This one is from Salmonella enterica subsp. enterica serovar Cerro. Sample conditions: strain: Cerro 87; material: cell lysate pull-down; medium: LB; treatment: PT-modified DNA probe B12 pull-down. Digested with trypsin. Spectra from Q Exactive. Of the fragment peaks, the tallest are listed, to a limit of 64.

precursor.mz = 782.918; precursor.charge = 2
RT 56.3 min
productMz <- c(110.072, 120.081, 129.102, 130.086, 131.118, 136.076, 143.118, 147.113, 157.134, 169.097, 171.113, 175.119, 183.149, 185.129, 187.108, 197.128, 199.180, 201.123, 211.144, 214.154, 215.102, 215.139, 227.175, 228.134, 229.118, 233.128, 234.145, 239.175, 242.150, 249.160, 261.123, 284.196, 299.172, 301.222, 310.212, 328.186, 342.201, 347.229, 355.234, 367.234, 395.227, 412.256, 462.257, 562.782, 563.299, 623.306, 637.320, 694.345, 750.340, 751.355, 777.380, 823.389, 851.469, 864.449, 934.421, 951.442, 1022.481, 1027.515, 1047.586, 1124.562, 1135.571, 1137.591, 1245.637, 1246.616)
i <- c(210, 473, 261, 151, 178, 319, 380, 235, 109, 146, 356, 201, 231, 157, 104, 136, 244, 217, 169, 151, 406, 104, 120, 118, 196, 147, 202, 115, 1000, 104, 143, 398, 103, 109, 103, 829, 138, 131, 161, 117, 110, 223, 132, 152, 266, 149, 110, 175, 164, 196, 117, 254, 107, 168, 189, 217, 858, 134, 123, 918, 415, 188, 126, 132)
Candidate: VDLLPYLNFDVEK [confident]
PTMs: none
Monoisotopic mass: 1563.8185 Da
Cleavages seen: 8 of 12
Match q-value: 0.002
Neutral mass: 1563.821 Da
Residues whose order the peaks leave open: V1-D2, F9-E12
Matched peaks:
120.081: immonium F
129.102: y1-H2O
130.086: y1-NH3
136.076: immonium Y
147.113: y1
187.108: a2
215.102: b2
328.186: b3
342.201: internal DLL
562.782: y9^2
637.320: y5
750.340: internal PYLNFD
751.355: y6
864.449: y7
1027.515: y8
1124.562: y9